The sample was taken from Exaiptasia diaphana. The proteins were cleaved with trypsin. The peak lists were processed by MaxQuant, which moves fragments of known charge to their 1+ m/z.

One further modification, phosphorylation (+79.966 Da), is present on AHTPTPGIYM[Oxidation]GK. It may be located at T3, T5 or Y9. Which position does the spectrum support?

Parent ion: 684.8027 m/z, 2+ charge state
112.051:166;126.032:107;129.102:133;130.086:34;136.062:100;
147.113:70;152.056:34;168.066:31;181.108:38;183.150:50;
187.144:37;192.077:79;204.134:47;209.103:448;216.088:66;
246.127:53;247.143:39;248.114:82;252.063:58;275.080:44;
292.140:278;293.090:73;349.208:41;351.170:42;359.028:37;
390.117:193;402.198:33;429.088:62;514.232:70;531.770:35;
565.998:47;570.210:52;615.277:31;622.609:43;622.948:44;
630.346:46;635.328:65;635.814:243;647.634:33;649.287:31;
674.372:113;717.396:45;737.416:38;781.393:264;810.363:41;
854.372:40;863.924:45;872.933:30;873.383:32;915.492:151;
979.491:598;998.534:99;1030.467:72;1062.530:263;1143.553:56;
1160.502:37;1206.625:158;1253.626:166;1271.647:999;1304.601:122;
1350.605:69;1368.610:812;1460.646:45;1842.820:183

The modification resides on T3; written in full, AHT[Phospho]PTPGIYM[Oxidation]GK. A fit to b3 at 390.117 and y9 at 979.491 is obtained with T3 and not with T5. b3 at 390.117, y7 at 781.393 and y9 at 979.491 can be matched with the modification on T3, but not with it on Y9.

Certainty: confident
Fragment ions: 1368.610: prec; 979.491: y9; 209.103: b2; 292.140: b3-H3PO4; 781.393: y7; 1062.530: y10-H3PO4; 635.814: prec-H3PO4++; 390.117: b3; 915.492: y9-CH4SO; 129.102: y1-H2O; 147.113: y1; 514.232: y4; 570.210: b5-H2O; 204.134: y2; 717.396: y7-CH4SO; 351.170: y3; 181.108: a2; 1160.502: y10; 531.770: y10-H3PO4++; 130.086: y1-NH3; 649.287: y11++